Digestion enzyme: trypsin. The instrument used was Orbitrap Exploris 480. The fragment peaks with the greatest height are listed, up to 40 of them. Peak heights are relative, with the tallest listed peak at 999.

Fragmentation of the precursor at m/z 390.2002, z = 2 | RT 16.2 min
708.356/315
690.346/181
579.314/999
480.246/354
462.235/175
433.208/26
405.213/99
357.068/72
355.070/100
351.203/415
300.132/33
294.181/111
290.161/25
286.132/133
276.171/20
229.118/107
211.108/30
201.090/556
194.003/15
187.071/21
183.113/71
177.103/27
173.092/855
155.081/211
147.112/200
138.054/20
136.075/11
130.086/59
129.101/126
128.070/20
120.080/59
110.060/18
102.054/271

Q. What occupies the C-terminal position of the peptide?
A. The residue is lysine (K).

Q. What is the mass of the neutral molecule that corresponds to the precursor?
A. The neutral mass is 778.386 Da, from (m/z − 1.00728) × 2.

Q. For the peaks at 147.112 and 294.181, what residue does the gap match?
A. The separation is 147.069, consistent with phenylalanine (F) at residue mass 147.068.

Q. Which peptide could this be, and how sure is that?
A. AEVEGFK 99%

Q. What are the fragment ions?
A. 579.31 y5 | 173.09 a2 | 201.09 b2 | 351.20 y3 | 480.25 y4 | 708.36 y6 | 102.05 imm E | 147.11 y1 | 690.35 y6-18 | 462.24 y4-18 | 129.10 y1-18 | 294.18 y2 | 229.12 int(EV) | 130.09 y1-17 | 120.08 imm F | 211.11 int(EV-18) | 433.21 int(VEGF) | 290.16 y5^2+ | 187.07 int(EG) | 276.17 y2-18